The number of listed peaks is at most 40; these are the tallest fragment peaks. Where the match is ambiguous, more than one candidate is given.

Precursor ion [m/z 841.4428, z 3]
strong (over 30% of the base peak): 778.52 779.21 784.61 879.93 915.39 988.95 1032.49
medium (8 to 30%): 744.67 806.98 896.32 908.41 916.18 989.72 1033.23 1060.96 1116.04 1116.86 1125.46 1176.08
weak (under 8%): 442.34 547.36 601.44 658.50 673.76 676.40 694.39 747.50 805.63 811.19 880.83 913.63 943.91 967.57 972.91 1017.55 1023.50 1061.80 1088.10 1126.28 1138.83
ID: TATE[+57.0215]SFASDPILYRPVAVALDTK - 30% or [+57.0215]-TATESFASDPILYRPVAVALDTK - 10%
The peaks do not settle the modification site.
Measured neutral mass: 2521.307 Da
Interpreted peaks (top candidate): y9 913.63 | y14^2 778.52 | y16^2 879.93 | y17^2 915.39 | y19^2 1032.49 | y20^2 1125.46 | y21^2 1176.08 | b6 694.39 | b9 967.57 | b14^2 805.63 | y20-H2O^2 1116.04 | y20-H2O^3 744.67 | b4-H2O 442.34 | b6-H2O 676.40 | y18^2 or b18^2 988.95

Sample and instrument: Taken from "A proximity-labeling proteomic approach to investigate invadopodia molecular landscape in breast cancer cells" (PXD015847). Derived from Homo sapiens. Sample details: strain: MDA-MB-231; material: cells; extract: avidin pulldown of biotinylated proteins. enzyme=trypsin. Instrument used: LTQ Orbitrap Velos. The fragment scans are low resolution (about ±0.5 m/z).